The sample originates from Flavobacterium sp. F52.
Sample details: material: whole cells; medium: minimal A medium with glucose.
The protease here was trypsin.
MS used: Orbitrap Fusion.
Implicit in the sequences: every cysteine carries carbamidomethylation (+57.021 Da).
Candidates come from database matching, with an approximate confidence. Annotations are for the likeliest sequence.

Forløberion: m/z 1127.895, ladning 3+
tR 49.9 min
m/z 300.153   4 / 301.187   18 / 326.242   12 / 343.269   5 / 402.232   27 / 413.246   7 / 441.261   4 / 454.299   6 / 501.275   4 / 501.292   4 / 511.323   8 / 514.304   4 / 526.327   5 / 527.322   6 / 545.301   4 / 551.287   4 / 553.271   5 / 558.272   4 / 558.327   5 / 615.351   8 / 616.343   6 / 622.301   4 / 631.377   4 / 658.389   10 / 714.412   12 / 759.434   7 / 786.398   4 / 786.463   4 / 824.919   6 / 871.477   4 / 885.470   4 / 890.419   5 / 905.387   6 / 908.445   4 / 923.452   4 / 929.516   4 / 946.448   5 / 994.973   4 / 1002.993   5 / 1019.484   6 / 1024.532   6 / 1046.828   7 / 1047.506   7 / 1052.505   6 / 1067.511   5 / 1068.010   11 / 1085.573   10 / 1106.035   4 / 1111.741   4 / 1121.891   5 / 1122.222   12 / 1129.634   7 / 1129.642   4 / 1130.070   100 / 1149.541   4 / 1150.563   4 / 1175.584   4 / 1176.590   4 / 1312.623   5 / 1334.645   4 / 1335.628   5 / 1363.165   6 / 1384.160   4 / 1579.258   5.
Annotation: y3+ +PGK (301.187) | y4+ +T (402.232) | y6+ +GV (558.327) | y7+ +G (615.351) | y8+ +V (714.412) | y23++ (1175.584) | y30+++ (1019.484) | y31+++ +V (1052.505) | b3+ +IIV (326.242) | b4+ +Q (454.299) | b5+ +G (511.323) | b6+ +F (658.389) | b7+ +T (759.434) | b18++ (946.448) | b19++ +I (1002.993) | b20++ +E (1067.511) | b25++ (1334.645) | b26++ +V (1384.160) | b9-H2O+ (885.470) | precursor-H2O+++ (1121.891) | precursor-NH3+++ (1122.222) | b20++ iso1 (1068.010)
Proposed sequence: IIVQGFTGSEGTFHASQMIEYGTNVVGGVTPGK 90%
Mods: none
Molecular formula: C150H233N39O48S
Theoretical neutral mass: 3380.6711 Da
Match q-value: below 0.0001
Observed mass: 3380.663 Da